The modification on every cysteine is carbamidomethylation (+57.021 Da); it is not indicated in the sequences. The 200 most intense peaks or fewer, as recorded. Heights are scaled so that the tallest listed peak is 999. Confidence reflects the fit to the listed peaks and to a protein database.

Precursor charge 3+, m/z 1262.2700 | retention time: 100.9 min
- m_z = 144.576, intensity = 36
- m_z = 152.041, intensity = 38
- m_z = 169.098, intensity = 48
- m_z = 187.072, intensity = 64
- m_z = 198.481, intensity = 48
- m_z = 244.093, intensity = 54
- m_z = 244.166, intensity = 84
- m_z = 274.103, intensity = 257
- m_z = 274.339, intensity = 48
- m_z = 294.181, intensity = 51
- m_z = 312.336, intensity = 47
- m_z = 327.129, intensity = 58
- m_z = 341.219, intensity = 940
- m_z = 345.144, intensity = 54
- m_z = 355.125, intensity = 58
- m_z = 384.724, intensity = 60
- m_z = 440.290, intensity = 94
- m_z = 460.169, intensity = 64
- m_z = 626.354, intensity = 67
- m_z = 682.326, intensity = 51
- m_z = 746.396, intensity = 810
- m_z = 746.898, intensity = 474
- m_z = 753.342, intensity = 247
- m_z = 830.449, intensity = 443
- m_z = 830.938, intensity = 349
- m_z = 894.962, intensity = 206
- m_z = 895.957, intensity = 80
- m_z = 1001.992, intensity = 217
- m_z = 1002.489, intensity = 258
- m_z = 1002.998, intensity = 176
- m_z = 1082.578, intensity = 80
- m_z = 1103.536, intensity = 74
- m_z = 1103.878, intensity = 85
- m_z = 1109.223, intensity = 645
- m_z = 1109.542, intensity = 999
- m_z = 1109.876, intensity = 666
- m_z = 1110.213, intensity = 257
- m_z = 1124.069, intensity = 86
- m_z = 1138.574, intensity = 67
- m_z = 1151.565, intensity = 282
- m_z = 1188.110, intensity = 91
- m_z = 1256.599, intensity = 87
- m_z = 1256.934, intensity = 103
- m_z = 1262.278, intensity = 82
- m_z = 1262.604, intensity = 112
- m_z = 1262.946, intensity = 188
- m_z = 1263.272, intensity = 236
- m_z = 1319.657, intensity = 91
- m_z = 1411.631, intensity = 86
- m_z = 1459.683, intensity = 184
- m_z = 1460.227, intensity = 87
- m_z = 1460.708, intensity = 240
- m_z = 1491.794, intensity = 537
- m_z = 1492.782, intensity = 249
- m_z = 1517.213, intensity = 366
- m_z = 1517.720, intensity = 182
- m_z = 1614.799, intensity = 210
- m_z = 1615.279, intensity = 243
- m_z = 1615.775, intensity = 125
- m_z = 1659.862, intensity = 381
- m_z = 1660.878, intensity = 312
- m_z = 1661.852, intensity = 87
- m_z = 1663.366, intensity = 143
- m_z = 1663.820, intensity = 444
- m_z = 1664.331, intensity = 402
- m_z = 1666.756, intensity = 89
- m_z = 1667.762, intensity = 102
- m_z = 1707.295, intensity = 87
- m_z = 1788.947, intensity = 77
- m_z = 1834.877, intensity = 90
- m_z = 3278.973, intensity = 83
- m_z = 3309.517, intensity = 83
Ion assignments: 169.10 is internal-PA; 187.07 is b2; 244.09 is b3; 244.17 is y2; 274.10 is internal-GES; 294.18 is internal-PPV; 341.22 is y3; 345.14 is internal-ATGD; 355.13 is b4-H2O; 440.29 is y4; 460.17 is b5; 626.35 is y6; 746.40 is y15²⁺; 746.90 is y15²⁺+i; 753.34 is b8; 830.45 is y17²⁺; 894.96 is y18²⁺; 1082.58 is y11; 1256.60 is precursor-NH3³⁺; 1256.93 is precursor-NH3³⁺+i; 1491.79 is y15; 1614.80 is y34²⁺; 1659.86 is y17; 1660.88 is y17+i
Best candidate: GEGESPPVNGTDEAAGATGDAIEPAPPSQGAEAKGEVPPK, fairly confident, 90%
PTMs: none
Calculated mass: 3783.7711 Da
Backbone bonds with an ion: 13 of 39
Species: Homo sapiens
Order taken from the database: G1-E2, E4-S5, P7-V8, N9-I22, P24-A25, P26-Q29, G30-K34, G35-E36, P39-K40

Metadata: Sample origin: Homo sapiens. Proteins were subjected to digestion with trypsin. Ions fragmented via HCD.